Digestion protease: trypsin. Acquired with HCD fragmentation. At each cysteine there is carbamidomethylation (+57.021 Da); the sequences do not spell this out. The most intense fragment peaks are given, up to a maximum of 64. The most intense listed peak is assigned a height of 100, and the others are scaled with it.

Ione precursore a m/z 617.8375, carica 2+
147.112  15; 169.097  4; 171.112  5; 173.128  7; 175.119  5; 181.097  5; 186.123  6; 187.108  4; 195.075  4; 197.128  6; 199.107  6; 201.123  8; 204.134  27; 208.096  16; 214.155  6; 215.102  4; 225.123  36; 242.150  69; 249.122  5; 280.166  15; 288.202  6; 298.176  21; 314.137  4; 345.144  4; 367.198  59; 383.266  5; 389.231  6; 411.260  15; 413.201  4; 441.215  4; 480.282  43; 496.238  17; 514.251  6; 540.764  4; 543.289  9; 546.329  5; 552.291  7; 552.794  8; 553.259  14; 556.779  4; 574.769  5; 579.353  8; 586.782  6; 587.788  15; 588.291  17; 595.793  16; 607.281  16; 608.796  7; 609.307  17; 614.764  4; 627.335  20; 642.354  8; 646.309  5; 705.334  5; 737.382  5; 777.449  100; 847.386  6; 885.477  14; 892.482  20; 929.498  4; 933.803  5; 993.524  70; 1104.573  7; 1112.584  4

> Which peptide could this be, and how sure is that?
1. LQTDPTVIYGK (99%)

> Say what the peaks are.
* 147.112 = y1+
* 171.112 = internal-PT-CO
* 173.128 = internal-TV-CO
* 181.097 = internal-PT-H2O
* 186.123 = y2-H2O+
* 187.108 = y2-NH3+
* 199.107 = internal-PT
* 201.123 = internal-TV
* 204.134 = y2+
* 214.155 = a2+
* 225.123 = b2-NH3+
* 242.150 = b2+
* 280.166 = internal-PTV-H2O
* 298.176 = internal-PTV
* 314.137 = internal-TDP
* 345.144 = internal-QTD
* 367.198 = y3+
* 389.231 = y7++
* 411.260 = internal-PTVI
* 413.201 = internal-DPTV
* 480.282 = y4+
* 552.291 = y10-H2O++
* 552.794 = y10-H2O++ isotope
* 579.353 = y5+
* 737.382 = b7-H2O+
* 777.449 = y7+
* 892.482 = y8+
* 993.524 = y9+
* 1104.573 = y10-NH3+